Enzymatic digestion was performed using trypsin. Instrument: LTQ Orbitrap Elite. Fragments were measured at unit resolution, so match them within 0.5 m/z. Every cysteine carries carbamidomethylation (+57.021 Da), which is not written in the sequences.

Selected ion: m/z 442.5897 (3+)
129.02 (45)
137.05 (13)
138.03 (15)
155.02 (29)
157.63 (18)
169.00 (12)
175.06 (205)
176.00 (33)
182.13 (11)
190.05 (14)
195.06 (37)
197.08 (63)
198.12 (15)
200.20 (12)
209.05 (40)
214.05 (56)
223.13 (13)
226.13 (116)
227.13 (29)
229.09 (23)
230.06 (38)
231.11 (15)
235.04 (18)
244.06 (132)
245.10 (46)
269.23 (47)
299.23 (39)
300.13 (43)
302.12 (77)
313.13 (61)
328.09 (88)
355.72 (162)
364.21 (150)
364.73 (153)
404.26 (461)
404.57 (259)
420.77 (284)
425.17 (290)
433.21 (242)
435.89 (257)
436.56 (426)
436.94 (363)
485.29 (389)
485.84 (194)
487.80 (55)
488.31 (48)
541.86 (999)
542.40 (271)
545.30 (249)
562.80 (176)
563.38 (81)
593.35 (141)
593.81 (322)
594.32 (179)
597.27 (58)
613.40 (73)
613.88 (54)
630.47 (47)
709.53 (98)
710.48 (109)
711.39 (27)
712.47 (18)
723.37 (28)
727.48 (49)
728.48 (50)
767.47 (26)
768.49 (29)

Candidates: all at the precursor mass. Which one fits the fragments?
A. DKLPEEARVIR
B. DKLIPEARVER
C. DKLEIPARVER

C: DKLEIPARVER.

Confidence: 0.99
Identified fragments: {"175.06": "y1", "226.13": "b2-18", "244.06": "b2", "300.13": "b5^2", "364.21": "y6^2", "404.26": "y10^3", "420.77": "y7^2", "436.56": "parent-18^3", "485.29": "y8^2", "541.86": "y9^2", "630.47": "y5", "727.48": "y6", "767.47": "b7"}